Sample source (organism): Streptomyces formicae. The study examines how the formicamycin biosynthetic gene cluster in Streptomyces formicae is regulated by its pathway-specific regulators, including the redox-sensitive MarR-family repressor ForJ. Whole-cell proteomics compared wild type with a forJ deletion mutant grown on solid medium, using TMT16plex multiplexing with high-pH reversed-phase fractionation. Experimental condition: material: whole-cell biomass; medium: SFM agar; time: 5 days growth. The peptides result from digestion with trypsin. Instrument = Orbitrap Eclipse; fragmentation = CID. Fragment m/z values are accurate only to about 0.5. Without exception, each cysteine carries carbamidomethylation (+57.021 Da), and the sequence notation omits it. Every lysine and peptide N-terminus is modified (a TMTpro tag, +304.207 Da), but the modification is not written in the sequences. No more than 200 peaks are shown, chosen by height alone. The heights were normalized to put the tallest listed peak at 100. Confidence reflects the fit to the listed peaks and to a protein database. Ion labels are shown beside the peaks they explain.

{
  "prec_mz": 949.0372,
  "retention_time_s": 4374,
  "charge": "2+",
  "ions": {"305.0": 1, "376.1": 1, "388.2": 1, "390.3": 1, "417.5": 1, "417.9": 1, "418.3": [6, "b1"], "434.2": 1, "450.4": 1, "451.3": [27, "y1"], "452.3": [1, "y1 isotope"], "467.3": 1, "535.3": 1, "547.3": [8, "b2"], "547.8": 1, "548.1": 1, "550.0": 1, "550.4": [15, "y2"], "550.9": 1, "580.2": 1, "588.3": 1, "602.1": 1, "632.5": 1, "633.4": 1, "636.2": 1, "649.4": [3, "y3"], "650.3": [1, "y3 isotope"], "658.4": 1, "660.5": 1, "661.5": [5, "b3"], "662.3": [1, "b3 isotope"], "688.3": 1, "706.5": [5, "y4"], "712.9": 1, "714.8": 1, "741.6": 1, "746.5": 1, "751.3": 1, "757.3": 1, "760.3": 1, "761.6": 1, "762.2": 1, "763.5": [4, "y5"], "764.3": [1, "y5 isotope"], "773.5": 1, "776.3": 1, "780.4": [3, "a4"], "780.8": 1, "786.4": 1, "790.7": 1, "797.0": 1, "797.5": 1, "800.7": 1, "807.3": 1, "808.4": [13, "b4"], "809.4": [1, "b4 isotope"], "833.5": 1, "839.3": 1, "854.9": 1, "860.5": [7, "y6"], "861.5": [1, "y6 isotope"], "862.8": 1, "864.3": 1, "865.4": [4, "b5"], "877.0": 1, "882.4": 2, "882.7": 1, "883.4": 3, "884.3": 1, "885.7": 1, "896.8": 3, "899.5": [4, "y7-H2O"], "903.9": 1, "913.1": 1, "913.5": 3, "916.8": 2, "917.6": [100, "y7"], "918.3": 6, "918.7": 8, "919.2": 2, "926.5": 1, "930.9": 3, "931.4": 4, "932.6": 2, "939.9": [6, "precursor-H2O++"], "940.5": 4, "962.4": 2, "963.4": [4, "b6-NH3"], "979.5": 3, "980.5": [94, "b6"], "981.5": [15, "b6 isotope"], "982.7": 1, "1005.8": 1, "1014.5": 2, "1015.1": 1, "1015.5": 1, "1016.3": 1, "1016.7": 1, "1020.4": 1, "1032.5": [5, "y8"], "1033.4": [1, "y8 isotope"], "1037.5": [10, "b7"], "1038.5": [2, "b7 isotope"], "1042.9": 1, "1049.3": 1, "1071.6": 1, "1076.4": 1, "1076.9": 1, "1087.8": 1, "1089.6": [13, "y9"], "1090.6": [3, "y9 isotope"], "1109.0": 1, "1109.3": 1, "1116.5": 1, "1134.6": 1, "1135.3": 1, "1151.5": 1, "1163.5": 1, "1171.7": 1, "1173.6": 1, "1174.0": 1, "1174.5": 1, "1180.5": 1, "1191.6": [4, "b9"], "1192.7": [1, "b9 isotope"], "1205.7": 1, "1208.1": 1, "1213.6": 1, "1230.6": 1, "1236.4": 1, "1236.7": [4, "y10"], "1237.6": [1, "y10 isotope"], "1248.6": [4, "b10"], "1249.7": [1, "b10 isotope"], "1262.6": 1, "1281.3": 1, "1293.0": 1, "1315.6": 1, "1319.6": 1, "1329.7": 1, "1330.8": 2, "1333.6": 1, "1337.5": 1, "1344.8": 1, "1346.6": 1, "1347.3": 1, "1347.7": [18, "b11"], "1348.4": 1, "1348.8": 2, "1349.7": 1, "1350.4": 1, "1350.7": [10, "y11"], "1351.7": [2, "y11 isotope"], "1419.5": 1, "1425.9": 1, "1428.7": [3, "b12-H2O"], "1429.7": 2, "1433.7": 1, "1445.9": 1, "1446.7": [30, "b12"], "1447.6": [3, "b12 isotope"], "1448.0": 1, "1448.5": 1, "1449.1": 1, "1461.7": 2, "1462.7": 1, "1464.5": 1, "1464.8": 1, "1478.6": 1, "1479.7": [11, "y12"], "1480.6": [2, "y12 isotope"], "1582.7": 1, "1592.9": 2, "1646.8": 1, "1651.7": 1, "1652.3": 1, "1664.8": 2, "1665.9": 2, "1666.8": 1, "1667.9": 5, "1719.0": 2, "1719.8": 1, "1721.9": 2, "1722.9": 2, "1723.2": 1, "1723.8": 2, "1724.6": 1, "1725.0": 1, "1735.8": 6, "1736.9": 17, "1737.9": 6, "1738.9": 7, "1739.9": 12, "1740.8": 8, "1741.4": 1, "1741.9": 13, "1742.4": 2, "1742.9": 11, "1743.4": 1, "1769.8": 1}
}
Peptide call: LENFGDGPGGVVK (near certain)
Mods: only the fixed ones; Formula: C73[13C]14H139N17[15N]4O25; Calculated monoisotopic mass: 1896.0602 Da; Error: -0.2 ppm; Matched intensity: 66%; Cleavages seen: 12 of 12; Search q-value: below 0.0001; Protein match: Oxidoreductase with transcriptional repressor domain (KY5_7169, A0A291QKY2); Residues: 286-298; Taxon: Streptomyces formicae; Precursor neutral mass: 1896.060 Da; Order not shown by the fragments: none